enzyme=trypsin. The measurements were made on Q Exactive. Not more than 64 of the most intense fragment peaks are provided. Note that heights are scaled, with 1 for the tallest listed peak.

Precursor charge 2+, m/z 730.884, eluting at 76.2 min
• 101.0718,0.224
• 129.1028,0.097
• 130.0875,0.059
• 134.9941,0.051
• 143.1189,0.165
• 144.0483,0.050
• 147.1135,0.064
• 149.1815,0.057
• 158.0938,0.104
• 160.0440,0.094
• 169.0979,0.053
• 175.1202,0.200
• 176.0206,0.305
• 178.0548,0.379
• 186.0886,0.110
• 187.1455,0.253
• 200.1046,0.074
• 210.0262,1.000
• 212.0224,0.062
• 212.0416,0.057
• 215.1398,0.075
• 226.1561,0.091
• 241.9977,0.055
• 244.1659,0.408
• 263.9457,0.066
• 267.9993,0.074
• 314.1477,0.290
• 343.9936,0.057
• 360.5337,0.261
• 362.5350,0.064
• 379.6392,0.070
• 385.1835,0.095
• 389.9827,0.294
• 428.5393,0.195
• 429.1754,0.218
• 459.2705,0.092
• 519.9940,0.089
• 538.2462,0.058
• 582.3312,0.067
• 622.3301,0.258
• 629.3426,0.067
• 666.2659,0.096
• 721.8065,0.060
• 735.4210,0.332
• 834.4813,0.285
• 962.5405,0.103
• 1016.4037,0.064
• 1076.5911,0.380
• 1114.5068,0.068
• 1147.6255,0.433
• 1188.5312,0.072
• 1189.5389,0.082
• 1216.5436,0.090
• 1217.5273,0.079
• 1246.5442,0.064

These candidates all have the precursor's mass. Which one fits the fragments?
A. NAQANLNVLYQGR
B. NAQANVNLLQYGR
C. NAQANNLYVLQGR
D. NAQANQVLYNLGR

Answer: D
Tally of matched b and y ions: 8 for A, 7 for B, 8 for C and 11 for D.

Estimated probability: 0.99
Explained peaks: immonium Q = 101.0718, a2 = 158.0938, y1 = 175.1202, b2 = 186.0886, b3 = 314.1477, b4 = 385.1835, y4 = 459.2705, y5 = 622.3301, y6 = 735.4210, y7 = 834.4813, y8 = 962.5405, y9 = 1076.5911, y10 = 1147.6255